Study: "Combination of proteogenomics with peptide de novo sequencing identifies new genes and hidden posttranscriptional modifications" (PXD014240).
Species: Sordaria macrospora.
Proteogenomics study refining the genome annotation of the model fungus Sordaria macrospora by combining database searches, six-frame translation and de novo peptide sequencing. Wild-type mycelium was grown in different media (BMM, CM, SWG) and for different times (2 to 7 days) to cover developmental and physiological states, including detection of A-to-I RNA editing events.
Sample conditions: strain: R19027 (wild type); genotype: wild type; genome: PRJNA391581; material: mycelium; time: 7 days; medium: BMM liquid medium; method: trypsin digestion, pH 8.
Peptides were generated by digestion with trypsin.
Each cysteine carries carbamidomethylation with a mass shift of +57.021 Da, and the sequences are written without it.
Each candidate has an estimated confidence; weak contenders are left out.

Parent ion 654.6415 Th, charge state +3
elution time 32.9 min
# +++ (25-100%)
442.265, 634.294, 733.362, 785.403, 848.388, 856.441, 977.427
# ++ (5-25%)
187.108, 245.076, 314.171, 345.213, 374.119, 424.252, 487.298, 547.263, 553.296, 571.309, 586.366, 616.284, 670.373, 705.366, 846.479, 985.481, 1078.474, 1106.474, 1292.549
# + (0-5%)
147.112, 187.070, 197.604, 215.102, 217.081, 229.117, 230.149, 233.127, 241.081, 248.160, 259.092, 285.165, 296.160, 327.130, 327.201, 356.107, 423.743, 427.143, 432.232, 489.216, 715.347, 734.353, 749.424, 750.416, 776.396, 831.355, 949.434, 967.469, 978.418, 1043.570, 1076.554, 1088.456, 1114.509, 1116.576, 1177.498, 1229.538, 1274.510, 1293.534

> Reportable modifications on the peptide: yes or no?
No modifications to list.

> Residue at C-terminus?
K, that is, lysine.

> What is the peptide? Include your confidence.
RQFDSVDEEADVEPPTK - 99%

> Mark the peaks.
442.27 = y4, 848.39 = b7, 785.40 = y7, 977.43 = b8, 733.36 = b6, 856.44 = y8, 634.29 = b5, 1292.55 = b11, 1106.47 = b9, 547.26 = b4, 245.08 = internal DE, 705.37 = a6, 571.31 = y5, 670.37 = y6, 553.30 = y5-H2O, 345.21 = y3, 985.48 = y9, 424.25 = y4-H2O, 616.28 = b5-H2O, 187.11 = internal SV, 374.12 = internal DEE, 1078.47 = a9, 241.08 = internal EE-H2O, 1229.54 = y11, 259.09 = internal EE, 356.11 = internal DEE-H2O, 967.47 = y9-H2O, 217.08 = internal DE-CO, 432.23 = b3, 715.35 = b6-H2O, 215.10 = internal VD, 949.43 = a8, 1177.50 = b10, 248.16 = y2, 229.12 = internal VE, 147.11 = y1, 1114.51 = y10, 1274.51 = b11-H2O, 296.16 = internal PPT, 831.36 = b7-NH3, 327.20 = y3-H2O, 1088.46 = b9-H2O, 285.17 = b2, 187.07 = internal AD, 489.22 = b8²⁺, 230.15 = y2-H2O

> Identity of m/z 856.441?
It is y8 at m/z 856.441: the last 8 residues (ADVEPPTK), charge 1+.

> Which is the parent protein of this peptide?
J domain-containing protein (SMACR_01211, A0A8S8ZQ27), residues 165 to 181.

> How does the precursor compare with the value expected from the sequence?
The calculated m/z comes out at 654.6411, for an error of +0.6 ppm.